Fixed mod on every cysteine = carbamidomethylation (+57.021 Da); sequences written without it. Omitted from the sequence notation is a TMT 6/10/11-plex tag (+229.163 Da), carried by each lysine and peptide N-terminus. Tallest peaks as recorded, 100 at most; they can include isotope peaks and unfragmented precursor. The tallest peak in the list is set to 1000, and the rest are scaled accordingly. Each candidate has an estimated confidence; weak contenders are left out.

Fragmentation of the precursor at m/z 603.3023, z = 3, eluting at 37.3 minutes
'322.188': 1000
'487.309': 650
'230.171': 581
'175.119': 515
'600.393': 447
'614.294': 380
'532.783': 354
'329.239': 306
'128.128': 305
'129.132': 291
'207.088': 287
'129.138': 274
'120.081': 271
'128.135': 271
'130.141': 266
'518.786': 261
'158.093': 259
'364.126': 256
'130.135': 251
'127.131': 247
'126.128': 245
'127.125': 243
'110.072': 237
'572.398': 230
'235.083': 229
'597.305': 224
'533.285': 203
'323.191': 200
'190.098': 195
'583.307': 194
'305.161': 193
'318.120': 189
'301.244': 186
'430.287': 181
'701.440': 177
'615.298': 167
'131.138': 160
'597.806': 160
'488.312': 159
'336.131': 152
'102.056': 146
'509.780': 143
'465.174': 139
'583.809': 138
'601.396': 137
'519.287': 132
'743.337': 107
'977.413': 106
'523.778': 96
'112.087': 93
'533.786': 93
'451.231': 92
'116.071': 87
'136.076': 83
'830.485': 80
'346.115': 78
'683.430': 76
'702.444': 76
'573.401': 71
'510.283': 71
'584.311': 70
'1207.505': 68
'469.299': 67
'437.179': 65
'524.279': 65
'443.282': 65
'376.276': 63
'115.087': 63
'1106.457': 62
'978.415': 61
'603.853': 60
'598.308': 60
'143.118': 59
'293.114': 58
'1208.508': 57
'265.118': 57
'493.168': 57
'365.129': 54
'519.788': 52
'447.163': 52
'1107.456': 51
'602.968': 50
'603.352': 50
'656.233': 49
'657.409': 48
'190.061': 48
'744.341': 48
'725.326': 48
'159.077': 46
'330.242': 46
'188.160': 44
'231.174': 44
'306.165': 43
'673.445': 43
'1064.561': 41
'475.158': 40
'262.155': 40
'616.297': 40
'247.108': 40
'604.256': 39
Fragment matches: 175.12 (y1), 322.19 (y2), 329.24 (b1), 430.29 (b2), 487.31 (b3), 600.39 (b4), 701.44 (b5), 830.49 (b6), 158.09 (y1-NH3), 305.16 (y2-NH3), 469.30 (b3-H2O), 683.43 (b5-H2O), 301.24 (a1), 572.40 (a4), 673.45 (a5), 159.08 (TG internal), 265.12 (EY-CO internal), 293.11 (EY internal), 102.06 (E immonium), 112.09 (R-NH3 immonium), 120.08 (F immonium), 136.08 (Y immonium), 230.17 (intact tag), 126.13 (reporter ion), 127.13 (reporter ion), 127.13 (reporter ion), 128.13 (reporter ion), 128.14 (reporter ion), 129.13 (reporter ion), 129.14 (reporter ion), 130.14 (reporter ion), 130.14 (reporter ion), 131.14 (reporter ion), 231.17 (intact tag 13C), 306.17 (y2-NH3 13C), 323.19 (y2 13C), 330.24 (b1 13C), 488.31 (b3 13C), 573.40 (a4 13C), 601.40 (b4 13C), 702.44 (b5 13C)
Proposed sequence: VTGLTEGCEYFFR
P(correct): 0.99
Modifications: only the fixed ones | Precursor mass error: +2.0 ppm | Explained intensity: 58% | Bonds covered: 8 of 12 | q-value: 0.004 | Organism: Mus musculus | Observed mass: 1806.885 Da | Stretches of unproven order: G7-F11

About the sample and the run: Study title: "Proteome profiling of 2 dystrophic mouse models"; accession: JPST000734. The sample was prepared from Mus musculus. Protease: trypsin. Data were collected with HCD fragmentation on Q Exactive.